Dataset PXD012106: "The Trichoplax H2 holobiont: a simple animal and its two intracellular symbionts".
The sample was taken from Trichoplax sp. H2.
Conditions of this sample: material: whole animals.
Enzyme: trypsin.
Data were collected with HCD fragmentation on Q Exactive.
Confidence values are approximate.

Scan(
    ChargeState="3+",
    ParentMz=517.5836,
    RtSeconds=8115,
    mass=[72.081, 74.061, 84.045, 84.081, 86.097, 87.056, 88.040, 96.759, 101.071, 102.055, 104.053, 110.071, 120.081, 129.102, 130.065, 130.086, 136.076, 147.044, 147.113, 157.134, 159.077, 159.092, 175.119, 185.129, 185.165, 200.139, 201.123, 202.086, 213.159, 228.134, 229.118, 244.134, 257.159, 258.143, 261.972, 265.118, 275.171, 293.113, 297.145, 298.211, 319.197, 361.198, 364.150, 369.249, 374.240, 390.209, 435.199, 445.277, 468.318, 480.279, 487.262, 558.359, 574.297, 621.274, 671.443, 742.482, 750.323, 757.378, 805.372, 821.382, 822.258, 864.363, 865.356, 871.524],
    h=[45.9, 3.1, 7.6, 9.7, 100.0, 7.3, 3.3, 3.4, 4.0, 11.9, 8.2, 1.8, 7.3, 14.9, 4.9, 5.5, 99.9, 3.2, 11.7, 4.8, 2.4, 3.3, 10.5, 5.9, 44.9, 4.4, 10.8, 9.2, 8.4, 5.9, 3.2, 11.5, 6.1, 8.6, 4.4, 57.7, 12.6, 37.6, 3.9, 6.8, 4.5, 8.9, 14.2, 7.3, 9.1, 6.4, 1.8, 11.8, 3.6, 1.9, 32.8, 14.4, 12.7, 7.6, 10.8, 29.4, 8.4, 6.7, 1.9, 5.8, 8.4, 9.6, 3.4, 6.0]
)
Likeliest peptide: RDYWENLSPASGR (high)
Modifications: none | Theoretical neutral mass: 1549.7274 Da | Precursor error: +1.0 ppm | Matched intensity: 40% | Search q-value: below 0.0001 | Protein match: Hcy-binding domain-containing protein (TRIADDRAFT_63716, B3RR62) | Precursor neutral mass: 1549.729 Da | Residues the ladder does not order: R1-Y3, A10-G12
Peaks accounted for: 84.045 is immonium E-H2O, 86.097 is immonium L/I, 87.056 is immonium N, 88.040 is immonium D, 102.055 is immonium E, 136.076 is immonium Y, 159.092 is immonium W, 175.119 is y1, 244.134 is y5^2+, 390.209 is y4, 435.199 is b3, 487.262 is y5, 574.297 is y6, 621.274 is b4, 750.323 is b5, 864.363 is b6
Probable co-eluting peptide: YEALLAVQK (2+, m/z 517.80): 147.113 is y1, 275.171 is y2, 293.113 is b2, 364.150 is b3, 374.240 is y3, 445.277 is y4, 558.359 is y5, 671.443 is y6, 742.482 is y7, 871.524 is y8